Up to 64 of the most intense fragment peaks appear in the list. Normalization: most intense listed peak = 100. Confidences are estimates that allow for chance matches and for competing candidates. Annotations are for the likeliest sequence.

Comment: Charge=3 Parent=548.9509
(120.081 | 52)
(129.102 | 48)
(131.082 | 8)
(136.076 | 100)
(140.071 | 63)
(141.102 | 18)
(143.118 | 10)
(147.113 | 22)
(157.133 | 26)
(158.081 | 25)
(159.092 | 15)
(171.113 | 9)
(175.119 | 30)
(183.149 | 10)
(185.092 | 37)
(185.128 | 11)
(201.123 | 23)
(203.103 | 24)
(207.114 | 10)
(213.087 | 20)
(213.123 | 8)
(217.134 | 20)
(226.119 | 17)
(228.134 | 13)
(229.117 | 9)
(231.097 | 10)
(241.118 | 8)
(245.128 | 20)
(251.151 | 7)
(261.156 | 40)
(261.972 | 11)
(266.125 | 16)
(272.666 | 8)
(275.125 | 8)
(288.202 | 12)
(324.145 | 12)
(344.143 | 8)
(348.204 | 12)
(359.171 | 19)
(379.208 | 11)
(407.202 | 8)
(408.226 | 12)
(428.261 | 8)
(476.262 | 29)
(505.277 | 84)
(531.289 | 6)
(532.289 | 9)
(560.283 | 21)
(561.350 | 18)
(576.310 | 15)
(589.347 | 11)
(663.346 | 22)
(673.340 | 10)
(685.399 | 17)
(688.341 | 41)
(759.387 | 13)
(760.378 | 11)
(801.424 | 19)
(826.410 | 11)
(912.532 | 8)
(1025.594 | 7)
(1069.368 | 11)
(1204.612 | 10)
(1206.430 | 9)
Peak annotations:
y1 +K	147.113
y2 +N	261.156
y2^2	131.082
y3 +F	408.226
y4 +P	505.277
y5 +A	576.310
y6 +S	663.346
y7 +Y	826.410
y10 +HQL	1204.612
b2 +ET	231.097
y1-18	129.102
b2-18	213.087
b5-18	560.283
b6-18	688.341
b7-18	801.424
a2	203.103
PF-28 internal	217.134
PF internal	245.128
LH internal	251.151
HQ internal	266.125
PLH internal	348.204
PFN internal	359.171
LHQ internal	379.208
PLHQ internal	476.262
PLHQL internal	589.347
immonium F	120.081
immonium Y	136.076
Leading candidate: ETPLHQLYSAPFNK
Certainty: very high
Modified residues: none
Elemental formula: C76H113N19O22
Theoretical neutral mass: 1643.8308 Da
Mass error: +0.1 ppm
Explained intensity: 57%
Bonds covered: 9 of 13
Neutral mass: 1643.831 Da
Order not fixed by the main ion series: E1-T2, P3-L4, H5-L7

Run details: Sample: Canis lupus familiaris. 48 h serum-free DMEM conditioned medium; TCA/deoxycholate precipitation, DTT/IAA, trypsin digestion; EASY-nLC 1200 C18 2 h gradient; Q Exactive Plus DDA top-12. Protease: trypsin. MS used: Q Exactive Plus.